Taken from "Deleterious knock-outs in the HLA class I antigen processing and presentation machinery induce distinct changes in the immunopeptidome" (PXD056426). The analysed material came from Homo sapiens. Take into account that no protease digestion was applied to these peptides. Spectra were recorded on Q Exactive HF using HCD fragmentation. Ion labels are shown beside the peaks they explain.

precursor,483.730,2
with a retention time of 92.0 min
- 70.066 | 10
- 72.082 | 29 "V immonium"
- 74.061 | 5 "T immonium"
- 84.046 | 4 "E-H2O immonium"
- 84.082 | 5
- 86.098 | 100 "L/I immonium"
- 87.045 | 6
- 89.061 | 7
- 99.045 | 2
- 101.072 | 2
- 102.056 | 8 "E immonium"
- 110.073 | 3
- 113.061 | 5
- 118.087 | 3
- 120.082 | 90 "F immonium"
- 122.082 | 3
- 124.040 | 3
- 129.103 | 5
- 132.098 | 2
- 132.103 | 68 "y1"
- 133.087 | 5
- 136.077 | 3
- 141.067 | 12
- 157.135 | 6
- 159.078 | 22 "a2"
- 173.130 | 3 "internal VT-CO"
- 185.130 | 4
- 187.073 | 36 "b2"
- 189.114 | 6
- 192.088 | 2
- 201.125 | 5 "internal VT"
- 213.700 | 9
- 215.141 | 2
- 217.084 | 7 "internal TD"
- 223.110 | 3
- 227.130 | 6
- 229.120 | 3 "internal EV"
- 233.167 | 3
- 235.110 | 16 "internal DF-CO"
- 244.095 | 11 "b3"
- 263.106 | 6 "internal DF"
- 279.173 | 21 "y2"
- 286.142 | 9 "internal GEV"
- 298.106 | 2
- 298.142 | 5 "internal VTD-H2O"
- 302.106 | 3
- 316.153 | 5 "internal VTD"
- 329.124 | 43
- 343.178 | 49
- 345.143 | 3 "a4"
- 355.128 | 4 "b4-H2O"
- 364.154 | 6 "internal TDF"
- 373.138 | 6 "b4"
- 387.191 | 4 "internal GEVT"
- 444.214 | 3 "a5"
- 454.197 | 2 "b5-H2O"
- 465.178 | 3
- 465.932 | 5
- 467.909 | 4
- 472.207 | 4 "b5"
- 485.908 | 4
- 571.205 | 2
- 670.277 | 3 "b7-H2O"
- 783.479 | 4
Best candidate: GEGEVTDFL
Reliability: secure
Modified residues: none | Formula: C42H63N9O17 | Monoisotopic mass: 965.4342 Da | Bond coverage: 6 of 8 | From protein: Transcription elongation factor SPT6 (SUPT6H, Q7KZ85) | Taxon: Homo sapiens | Neutral mass: 965.445 Da